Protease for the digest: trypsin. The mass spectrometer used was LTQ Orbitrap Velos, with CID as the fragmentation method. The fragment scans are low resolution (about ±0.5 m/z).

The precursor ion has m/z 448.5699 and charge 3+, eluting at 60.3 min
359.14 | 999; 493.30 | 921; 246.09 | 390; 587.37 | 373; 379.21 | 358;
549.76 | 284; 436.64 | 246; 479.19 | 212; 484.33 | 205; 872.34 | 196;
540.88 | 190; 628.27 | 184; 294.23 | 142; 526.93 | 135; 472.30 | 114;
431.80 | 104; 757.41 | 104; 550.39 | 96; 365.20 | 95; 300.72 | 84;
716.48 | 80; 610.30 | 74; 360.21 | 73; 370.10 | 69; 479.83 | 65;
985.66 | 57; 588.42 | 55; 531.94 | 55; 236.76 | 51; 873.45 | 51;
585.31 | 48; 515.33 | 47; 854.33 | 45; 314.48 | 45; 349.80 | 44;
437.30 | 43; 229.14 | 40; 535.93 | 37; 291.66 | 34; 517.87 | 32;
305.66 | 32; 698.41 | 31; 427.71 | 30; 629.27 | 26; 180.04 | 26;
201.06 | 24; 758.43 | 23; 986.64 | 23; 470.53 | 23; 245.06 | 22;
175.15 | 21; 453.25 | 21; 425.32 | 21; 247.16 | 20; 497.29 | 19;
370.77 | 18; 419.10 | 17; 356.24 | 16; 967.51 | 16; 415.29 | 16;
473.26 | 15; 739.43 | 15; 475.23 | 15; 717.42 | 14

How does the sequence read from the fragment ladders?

The precursor at m/z 448.5699 with charge 3+ has a neutral mass of 1342.688 Da.

Starting from water plus a proton (19.018), the y series reads from the C-terminus:
y1 175.15: +156.13 = R
y2 246.09: +70.94 = A
y3 359.14: +113.05 = L/I
y4 472.30: +113.16 = L/I
y5 587.37: +115.07 = D
y6 716.48: +129.11 = E
Last y -> MH+ (whole peptide): 627.22 = an open gap

The b ions, taken from the N-terminus, build up from a proton (1.007):
b ion 515.33: +514.32 = an open gap
b ion 628.27: +112.94 = L/I
b ion 757.41: +129.14 = E
b ion 872.34: +114.93 = D

The steps fix [514.32]LEDLLAR, where a mass stands for residues that they leave open. L stands for leucine or isoleucine, which have the same mass.

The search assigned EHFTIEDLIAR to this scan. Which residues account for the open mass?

- EHFT: calculated 514.218, observed 514.32
The peptide's calculated mass is 1342.688 Da.

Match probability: 0.99
Fragment matches:
359.14,y3
493.30,b8^2
246.09,y2
587.37,y5
379.21,b6^2
549.76,b9^2
436.64,b7^2
484.33,b8-18^2
872.34,b7
540.88,b9-18^2
628.27,b5
294.23,y5^2
472.30,y4
757.41,b6
716.48,y6
610.30,b5-18
360.21,y3 13C
370.10,b6-18^2
588.42,y5 13C
236.76,y4^2
873.45,b7 13C
585.31,b10^2
515.33,b4
854.33,b7-18
229.14,y2-17
305.66,b5-18^2
427.71,b7-18^2
629.27,b5 13C
758.43,b6 13C
175.15,y1
473.26,y4 13C
717.42,y6 13C